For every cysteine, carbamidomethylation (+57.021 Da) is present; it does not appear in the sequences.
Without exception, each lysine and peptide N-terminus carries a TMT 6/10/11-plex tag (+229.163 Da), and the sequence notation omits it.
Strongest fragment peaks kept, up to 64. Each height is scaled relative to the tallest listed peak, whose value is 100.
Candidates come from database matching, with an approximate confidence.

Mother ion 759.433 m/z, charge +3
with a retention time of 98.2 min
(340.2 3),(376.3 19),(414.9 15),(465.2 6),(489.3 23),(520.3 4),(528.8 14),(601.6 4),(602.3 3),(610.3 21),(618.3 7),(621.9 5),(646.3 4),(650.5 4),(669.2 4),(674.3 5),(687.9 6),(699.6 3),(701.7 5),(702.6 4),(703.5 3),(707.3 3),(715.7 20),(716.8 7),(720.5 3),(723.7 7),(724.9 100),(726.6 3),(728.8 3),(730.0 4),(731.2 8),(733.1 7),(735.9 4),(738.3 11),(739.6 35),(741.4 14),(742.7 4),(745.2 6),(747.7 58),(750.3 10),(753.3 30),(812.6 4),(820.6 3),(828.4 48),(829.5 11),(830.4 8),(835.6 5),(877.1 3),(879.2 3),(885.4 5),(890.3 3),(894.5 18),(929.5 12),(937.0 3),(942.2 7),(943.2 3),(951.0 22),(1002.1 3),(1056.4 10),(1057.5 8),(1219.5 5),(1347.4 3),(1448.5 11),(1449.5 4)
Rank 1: LDEDLQLYQTPLELK [0.99]
Theoretical neutral mass: 2275.2717 Da | Intensity explained: 58% | Bond coverage: 7 of 14 | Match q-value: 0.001 | Neutral mass: 2275.277 Da
Fragment ions:
376.3	y(1)+
414.9	y(5)++
465.2	y(6)++
489.3	y(2)+
528.8	b(7)++
610.3	b(8)++
618.3	y(3)+
715.7	b(10)-H2O++
724.9	b(10)++
753.3	prec-H2O+++
828.4	y(5)+
829.5	y(5)+ iso1
885.4	b(13)-H2O++
894.5	b(13)++
929.5	y(6)+
951.0	b(14)++
1056.4	b(7)+
1219.5	b(8)+
1347.4	b(9)+
1448.5	b(10)+
1449.5	b(10)+ iso1

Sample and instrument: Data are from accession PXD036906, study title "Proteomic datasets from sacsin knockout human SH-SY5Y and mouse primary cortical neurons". The sample under study is from Mus musculus. Proteolytic enzyme: trypsin. Which fragmentation method? CID. Expect fragment mass errors of up to 0.5 m/z.